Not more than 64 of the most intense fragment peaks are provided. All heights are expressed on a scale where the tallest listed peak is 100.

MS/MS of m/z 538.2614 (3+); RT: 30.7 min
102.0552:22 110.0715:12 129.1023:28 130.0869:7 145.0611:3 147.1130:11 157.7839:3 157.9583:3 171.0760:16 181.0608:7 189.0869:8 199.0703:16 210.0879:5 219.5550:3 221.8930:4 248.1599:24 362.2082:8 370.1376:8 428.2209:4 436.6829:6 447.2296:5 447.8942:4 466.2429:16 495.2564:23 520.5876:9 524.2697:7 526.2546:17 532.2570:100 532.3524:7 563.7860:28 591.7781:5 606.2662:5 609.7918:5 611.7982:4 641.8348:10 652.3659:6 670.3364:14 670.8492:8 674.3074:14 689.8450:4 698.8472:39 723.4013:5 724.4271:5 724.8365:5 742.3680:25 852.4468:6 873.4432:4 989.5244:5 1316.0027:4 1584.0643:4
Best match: ESGGGVHHEAKFETK
Confidence in the match: 99%
PTMs: none; Bond coverage: 12 of 14; Order taken from the database: G5-V6, F12-E13
Peak labels:
a1	102.0552
H immonium	110.0715
y1-H2O	129.1023
y1-NH3	130.0869
internal SG	145.0611
y1	147.1130
a2	189.0869
b2-H2O	199.0703
y2	248.1599
y6²⁺	362.2082
b5-H2O	370.1376
b9-H2O²⁺	436.6829
y12³⁺	447.2296
internal HEAK	466.2429
y8²⁺	495.2564
y4	524.2697
p-H2O³⁺	532.2570
y9²⁺	563.7860
b7-H2O	606.2662
b12-H2O²⁺	609.7918
y11²⁺	641.8348
y5	652.3659
y12²⁺	670.3364
b13-H2O²⁺	674.3074
y13-H2O²⁺	689.8450
y13²⁺	698.8472
y6	723.4013
b14-H2O²⁺	724.8365
y14²⁺	742.3680
y7	852.4468

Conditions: Sample conditions: material: tempeh; extract: SDS lysate, S-Trap tryptic peptides. Digestion of the proteins employed trypsin. Instrument: Orbitrap Exploris 480; fragmentation: HCD.